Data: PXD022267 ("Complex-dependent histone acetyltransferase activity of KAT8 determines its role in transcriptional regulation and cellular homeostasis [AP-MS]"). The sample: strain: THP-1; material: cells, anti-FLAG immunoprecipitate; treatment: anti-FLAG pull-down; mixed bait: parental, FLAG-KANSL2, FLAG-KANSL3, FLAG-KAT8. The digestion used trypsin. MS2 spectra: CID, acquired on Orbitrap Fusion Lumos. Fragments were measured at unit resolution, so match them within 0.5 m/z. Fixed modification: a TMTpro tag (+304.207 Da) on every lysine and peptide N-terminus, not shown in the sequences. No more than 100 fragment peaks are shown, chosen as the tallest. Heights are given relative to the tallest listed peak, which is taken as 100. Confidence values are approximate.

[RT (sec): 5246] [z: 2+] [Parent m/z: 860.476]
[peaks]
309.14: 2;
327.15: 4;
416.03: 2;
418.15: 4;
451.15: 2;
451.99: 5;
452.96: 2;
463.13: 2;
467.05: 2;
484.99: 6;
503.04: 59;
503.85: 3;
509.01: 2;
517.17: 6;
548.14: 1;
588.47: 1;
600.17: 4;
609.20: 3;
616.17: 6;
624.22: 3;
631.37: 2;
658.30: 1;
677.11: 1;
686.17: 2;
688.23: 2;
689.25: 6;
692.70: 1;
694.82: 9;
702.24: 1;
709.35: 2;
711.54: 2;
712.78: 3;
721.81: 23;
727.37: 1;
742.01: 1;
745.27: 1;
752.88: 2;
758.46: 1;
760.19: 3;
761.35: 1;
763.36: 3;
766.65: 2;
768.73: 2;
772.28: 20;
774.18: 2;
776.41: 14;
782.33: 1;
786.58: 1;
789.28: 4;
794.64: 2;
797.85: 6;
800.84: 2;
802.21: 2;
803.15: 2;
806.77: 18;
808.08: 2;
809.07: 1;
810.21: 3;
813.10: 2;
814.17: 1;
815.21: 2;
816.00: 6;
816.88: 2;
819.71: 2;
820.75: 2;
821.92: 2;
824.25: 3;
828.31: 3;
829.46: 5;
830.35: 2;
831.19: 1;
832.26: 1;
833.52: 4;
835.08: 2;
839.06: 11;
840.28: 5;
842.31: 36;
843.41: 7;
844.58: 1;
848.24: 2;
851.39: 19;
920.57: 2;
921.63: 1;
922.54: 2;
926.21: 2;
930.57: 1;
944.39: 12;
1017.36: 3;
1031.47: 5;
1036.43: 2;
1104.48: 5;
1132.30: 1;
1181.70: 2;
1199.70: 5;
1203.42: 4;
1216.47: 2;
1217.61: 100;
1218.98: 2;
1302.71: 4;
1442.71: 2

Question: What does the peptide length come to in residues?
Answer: A total of 16 residues.

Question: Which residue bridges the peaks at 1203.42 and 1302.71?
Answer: They sit 99.29 apart, and that matches valine (V) (residue mass 99.07).

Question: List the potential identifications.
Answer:
1. LVATSPGSSLPGATSA, probability 0.99

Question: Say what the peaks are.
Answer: 418.15 b1 | 503.04 y6 | 503.85 y6 13C | 517.17 b2 | 616.17 y7 | 689.25 b4 | 772.28 y9-H2O | 776.41 b5 | 851.39 prec-H2O++ | 944.39 y11 | 1017.36 b8 | 1031.47 y12 | 1104.48 b9 | 1199.70 b10-H2O | 1203.42 y14 | 1217.61 b10 | 1302.71 y15 | 1442.71 b13

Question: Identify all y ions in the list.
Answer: y6, y7, y11, y12, y14 and y15.